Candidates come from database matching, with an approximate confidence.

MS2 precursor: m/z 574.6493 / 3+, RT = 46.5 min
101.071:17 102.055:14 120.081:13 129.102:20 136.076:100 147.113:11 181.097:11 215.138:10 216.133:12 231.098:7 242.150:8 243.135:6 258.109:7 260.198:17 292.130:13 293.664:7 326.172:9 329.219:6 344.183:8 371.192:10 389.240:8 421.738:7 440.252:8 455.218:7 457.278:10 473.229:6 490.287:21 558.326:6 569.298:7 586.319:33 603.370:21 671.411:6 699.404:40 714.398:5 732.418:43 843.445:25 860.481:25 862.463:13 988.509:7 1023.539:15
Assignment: SKLQEIYQELTELK, probability 70% or SKLQEIYQELTQ(+0.98)LK, probability 20%
More than one peptide fits the precursor and some of the fragments.
Fragment assignments for the leading candidate:
101.071 → imm(Q)
102.055 → imm(E)
129.102 → y(1)-H2O
136.076 → imm(Y)
147.113 → y(1)
215.138 → internal LT
216.133 → b(2)
231.098 → internal TE
242.150 → internal LQ
243.135 → internal EI
258.109 → internal QE
260.198 → y(2)
292.130 → internal YQ
293.664 → b(5)²⁺
326.172 → internal ELT-H2O
329.219 → b(3)
344.183 → internal ELT
371.192 → internal LQE
389.240 → y(3)
421.738 → y(7)-H2O²⁺
440.252 → b(4)-NH3
457.278 → b(4)
490.287 → y(4)
558.326 → a(5)
569.298 → b(5)-NH3
586.319 → b(5)
603.370 → y(5)
671.411 → a(6)
699.404 → b(6)
714.398 → y(6)-H2O
732.418 → y(6)
843.445 → y(7)-NH3
860.481 → y(7)
862.463 → b(7)
1023.539 → y(8)

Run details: The sample derives from Homo sapiens. The protease used was trypsin. Fragmented by HCD.